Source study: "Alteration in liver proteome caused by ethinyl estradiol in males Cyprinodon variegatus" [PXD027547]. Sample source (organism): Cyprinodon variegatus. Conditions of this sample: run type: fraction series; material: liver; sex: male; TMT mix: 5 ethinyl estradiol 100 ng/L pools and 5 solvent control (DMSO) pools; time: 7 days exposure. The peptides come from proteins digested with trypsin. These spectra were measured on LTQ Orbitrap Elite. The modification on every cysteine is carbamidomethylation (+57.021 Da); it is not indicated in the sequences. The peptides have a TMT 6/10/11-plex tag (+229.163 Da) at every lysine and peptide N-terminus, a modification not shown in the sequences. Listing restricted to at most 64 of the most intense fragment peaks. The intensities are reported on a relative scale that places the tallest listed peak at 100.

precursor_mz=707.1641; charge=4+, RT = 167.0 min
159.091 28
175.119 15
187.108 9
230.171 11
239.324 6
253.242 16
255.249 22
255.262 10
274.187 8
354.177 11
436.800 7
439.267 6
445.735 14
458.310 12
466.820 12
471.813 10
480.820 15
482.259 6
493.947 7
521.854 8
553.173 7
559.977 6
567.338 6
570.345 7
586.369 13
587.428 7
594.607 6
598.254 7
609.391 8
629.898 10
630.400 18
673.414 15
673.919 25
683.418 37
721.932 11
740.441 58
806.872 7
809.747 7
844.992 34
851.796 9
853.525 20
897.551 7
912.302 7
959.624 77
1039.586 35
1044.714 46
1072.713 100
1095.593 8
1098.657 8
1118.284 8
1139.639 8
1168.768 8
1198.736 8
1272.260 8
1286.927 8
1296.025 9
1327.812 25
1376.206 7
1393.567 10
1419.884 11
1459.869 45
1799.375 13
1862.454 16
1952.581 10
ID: KAITSLWSNIDVGEIGPQALVR 0.99
PTMs: only the fixed ones; Intensity explained: 56%; Cleavages seen: 15 of 21; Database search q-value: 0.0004; Species: Cyprinodon variegatus; Measured neutral mass: 2824.627 Da; Residues whose order the peaks leave open: A2-T4, I10-V12, G13-E14, A19-L20
Assigned peaks: imm. W 159.091, y1 175.119, intact tag 230.171, y2 274.187, int GPQA 354.177, b4++ 436.800, y4 458.310, y5 586.369, b1 587.428, b7++ 629.898, b8++ 673.414, y6 683.418, y7 740.441, y8 853.525, b5 959.624, y10 1039.586, a6 1044.714, b6 1072.713, b8-H2O 1327.812, b9 1459.869